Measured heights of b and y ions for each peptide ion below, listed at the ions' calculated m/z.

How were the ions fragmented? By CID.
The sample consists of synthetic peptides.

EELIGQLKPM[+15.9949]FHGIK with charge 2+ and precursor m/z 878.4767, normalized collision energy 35
259.092 (3) <b2>
260.197 (1) <y2>
317.218 (7) <y3>
372.177 (4) <b3>
423.221 (2) <y7^2+>
454.277 (7) <y4>
456.263 (2) <b8^2+>
485.261 (5) <b4>
487.268 (1) <y8^2+>
542.282 (3) <b5>
578.308 (2) <b10^2+>
601.346 (8) <y5>
636.350 (15) <y11^2+>
670.341 (10) <b6>
692.892 (8) <y12^2+>
720.371 (7) <b12^2+>
748.381 (21) <y6>
748.882 (21) <b13^2+>
749.434 (37) <y13^2+>
783.425 (17) <b7>
805.424 (26) <b14^2+>
813.955 (17) <y14^2+>
845.434 (100) <y7>
911.520 (4) <b8>
973.529 (17) <y8>
1008.572 (3) <b9>
1086.613 (18) <y9>
1155.608 (2) <b10>
1214.671 (7) <y10>
1271.693 (17) <y11>
1302.676 (4) <b11>
1384.777 (2) <y12>
1439.735 (8) <b12>
1496.757 (3) <b13>
1497.861 (2) <y13>
1609.841 (3) <b14>
1626.904 (1) <y14>

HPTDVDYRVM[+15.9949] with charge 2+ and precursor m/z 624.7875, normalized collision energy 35
235.119 (52) <b2>
265.122 (2) <y2>
333.148 (1) <b6^2+>
336.167 (1) <b3>
350.160 (2) <y5^2+>
399.694 (1) <y6^2+>
421.223 (2) <y3>
451.194 (4) <b4>
457.208 (1) <y7^2+>
492.730 (2) <b8^2+>
507.732 (1) <y8^2+>
542.265 (13) <b9^2+>
550.262 (3) <b5>
556.258 (69) <y9^2+>
584.286 (100) <y4>
665.289 (25) <b6>
699.313 (4) <y5>
798.381 (5) <y6>
828.352 (1) <b7>
913.408 (8) <y7>
1014.456 (53) <y8>
1083.522 (3) <b9>
1111.509 (9) <y9>

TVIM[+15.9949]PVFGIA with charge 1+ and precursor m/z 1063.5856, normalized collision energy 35
314.207 (1) <b3>
407.229 (1) <y4>
461.243 (3) <b4>
506.297 (1) <y5>
558.296 (1) <b5>
603.350 (37) <y6>
657.364 (13) <b6>
750.385 (16) <y7>
804.432 (24) <b7>
861.454 (17) <b8>
863.470 (9) <y8>
962.538 (1) <y9>
974.538 (100) <b9>

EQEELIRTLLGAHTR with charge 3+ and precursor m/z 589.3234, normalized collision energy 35
175.119 (3) <y1>
207.116 (4) <y3^2+>
258.108 (5) <b2>
271.146 (13) <y5^2+>
276.167 (7) <y2>
327.688 (20) <y6^2+>
384.230 (2) <y7^2+>
387.151 (67) <b3>
413.226 (14) <y3>
434.754 (4) <y8^2+>
449.735 (3) <b7^2+>
500.259 (9) <b8^2+>
512.804 (32) <y9^2+>
541.284 (100) <y5>
556.801 (16) <b9^2+>
569.346 (35) <y10^2+>
613.343 (6) <b10^2+>
625.888 (22) <y11^2+>
629.278 (3) <b5>
641.854 (3) <b11^2+>
654.368 (78) <y6>
677.372 (4) <b12^2+>
690.410 (21) <y12^2+>
742.362 (3) <b6>
745.902 (13) <b13^2+>
754.931 (52) <y13^2+>
767.452 (5) <y7>
796.426 (2) <b14^2+>
818.960 (3) <y14^2+>
868.500 (4) <y8>
898.463 (1) <b7>
999.511 (3) <b8>
1024.601 (1) <y9>
1112.595 (2) <b9>
1225.679 (1) <b10>
1282.700 (1) <b11>
1490.796 (1) <b13>